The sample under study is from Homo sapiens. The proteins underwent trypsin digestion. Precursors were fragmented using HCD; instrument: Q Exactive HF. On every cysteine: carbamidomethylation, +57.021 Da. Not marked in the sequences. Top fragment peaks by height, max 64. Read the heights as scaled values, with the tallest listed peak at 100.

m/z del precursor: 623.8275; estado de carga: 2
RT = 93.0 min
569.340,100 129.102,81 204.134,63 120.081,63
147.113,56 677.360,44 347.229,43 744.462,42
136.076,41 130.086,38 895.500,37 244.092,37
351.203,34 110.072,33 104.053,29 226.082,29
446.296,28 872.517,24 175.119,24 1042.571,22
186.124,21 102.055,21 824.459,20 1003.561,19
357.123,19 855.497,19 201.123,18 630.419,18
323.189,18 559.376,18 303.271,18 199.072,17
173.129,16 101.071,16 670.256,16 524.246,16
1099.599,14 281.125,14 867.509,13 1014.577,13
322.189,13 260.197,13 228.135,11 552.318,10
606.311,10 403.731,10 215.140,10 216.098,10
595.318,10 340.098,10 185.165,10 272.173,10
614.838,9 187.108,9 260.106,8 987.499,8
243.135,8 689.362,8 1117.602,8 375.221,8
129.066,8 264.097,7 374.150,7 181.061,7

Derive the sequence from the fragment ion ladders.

The precursor m/z of 623.8275 at charge 2+ translates to a neutral mass of 1245.640 Da.

y ladder, starting at 19.018 for water plus a proton, read from the C-terminus:
y1 147.113: +128.095 = K
y2 260.197: +113.084 = L/I
y3 347.229: +87.032 = S
y4 446.296: +99.067 = V
y5 559.376: +113.080 = L/I
y6 630.419: +71.043 = A
y7 744.462: +114.043 = N
y8 872.517: +128.055 = Q
y9 1003.561: +131.044 = M
y10 1117.602: +114.041 = N
Gap from the last y ion to MH+: 129.05 = E

The spectrum is assigned to ENMQNAIVSIK, calculated mass 1245.639 Da. Caveat: nothing in these steps tells L from I.

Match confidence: almost certain
What each peak is: 147.113 is y1 +K | 260.197 is y2 +I | 347.229 is y3 +S | 446.296 is y4 +V | 559.376 is y5 +I | 630.419 is y6 +A | 744.462 is y7 +N | 872.517 is y8 +Q | 1003.561 is y9 +M | 1117.602 is y10 +N | 244.092 is b2 +EN | 129.102 is y1-H2O | 130.086 is y1-NH3 | 855.497 is y8-NH3 | 1099.599 is y10-H2O | 226.082 is b2-H2O | 357.123 is b3-H2O | 670.256 is b6-H2O | 102.055 is a1 | 216.098 is a2 | 374.150 is int(NMQ) | 101.071 is Imm-Q | 104.053 is Imm-M